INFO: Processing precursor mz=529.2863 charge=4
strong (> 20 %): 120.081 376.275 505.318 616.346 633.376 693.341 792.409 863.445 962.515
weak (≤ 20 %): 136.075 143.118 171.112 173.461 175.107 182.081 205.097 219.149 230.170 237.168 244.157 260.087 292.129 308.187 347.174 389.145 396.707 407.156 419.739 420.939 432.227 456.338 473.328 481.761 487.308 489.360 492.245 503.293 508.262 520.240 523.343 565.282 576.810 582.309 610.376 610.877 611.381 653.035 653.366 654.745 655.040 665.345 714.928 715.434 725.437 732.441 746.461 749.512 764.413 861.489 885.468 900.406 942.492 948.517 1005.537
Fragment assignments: y1+ +K(+229.16) = 376.275, y2+ +E = 505.318, y3+ +Q = 633.376, y4+ +L = 746.461, y5+ +D = 861.489, y6+ +S = 948.517, y7+ +G = 1005.537, y8++ +F = 576.810, b2+ +(+229.16)-YD = 508.262, b3+ +G = 565.282, b4+ +Q = 693.341, b5+ +V = 792.409, b6+ +A = 863.445, b7+ +V = 962.515, y2-H2O+ = 487.308, y2-H2O++ = 244.157, y3-NH3+ = 616.346, y3-H2O++ = 308.187, a4+ = 665.345, a5+ = 764.413, int VA-CO = 143.118, int VA = 171.112, int FG = 205.097, int GSD = 260.087, int FGS = 292.129, int FGSD = 407.156, imm F = 120.081, imm Y = 136.075, whole tag = 230.170
Proposed sequence: (+229.16)-YDGQVAVFGSDLQEK(+229.16) - very high, 99%
Formula: C89[13C]8H150N20[15N]2O30
Calculated mass: 2113.1097 Da
Explained intensity: 71%
Bonds covered: 13 of 14
Source protein: Ubiquitin-like modifier-activating enzyme 1 (UBA1, P22314)
Protein positions: 451-465
Protein's organism: Homo sapiens
Observed mass: 2113.116 Da

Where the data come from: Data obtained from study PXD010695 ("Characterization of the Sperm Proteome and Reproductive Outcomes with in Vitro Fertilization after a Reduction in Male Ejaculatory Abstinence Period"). Biological source: Homo sapiens. Sample conditions: material: sperm from semen; clinical group: normal. Protein cleavage by trypsin. Setup: Orbitrap Fusion, HCD.